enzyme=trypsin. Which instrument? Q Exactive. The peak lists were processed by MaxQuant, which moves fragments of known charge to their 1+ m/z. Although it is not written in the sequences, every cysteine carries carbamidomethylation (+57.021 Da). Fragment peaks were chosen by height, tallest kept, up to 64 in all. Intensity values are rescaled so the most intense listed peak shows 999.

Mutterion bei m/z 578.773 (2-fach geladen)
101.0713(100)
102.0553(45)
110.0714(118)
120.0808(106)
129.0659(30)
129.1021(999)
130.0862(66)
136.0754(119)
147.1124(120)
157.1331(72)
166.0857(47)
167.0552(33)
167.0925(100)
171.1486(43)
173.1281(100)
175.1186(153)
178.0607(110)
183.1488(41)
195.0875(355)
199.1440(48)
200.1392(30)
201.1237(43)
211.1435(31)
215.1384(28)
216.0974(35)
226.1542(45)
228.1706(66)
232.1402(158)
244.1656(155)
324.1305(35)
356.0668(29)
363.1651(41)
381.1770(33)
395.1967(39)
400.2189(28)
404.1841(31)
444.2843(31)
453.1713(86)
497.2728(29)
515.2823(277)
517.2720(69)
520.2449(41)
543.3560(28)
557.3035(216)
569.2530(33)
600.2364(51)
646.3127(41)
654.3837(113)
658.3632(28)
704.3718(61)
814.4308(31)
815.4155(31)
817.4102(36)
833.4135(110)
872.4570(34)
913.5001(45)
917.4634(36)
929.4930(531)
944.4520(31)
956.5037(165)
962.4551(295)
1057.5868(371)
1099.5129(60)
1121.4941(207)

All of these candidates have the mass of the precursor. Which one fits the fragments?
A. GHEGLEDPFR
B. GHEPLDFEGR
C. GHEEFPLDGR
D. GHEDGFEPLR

The answer is C, GHEEFPLDGR. Matched b and y ions: 6 for A, 7 for B, 11 for C and 6 for D.

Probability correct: 0.99
Labelled peaks:
195.0875,b2
962.4551,y8
557.3035,y5
232.1402,y2
175.1186,y1
110.0714,imm(H)
833.4135,y7
120.0808,imm(F)
167.0925,a2
453.1713,b4
704.3718,y6
1099.5129,y9
600.2364,b5
102.0553,imm(E)
324.1305,b3
944.4520,y8-H2O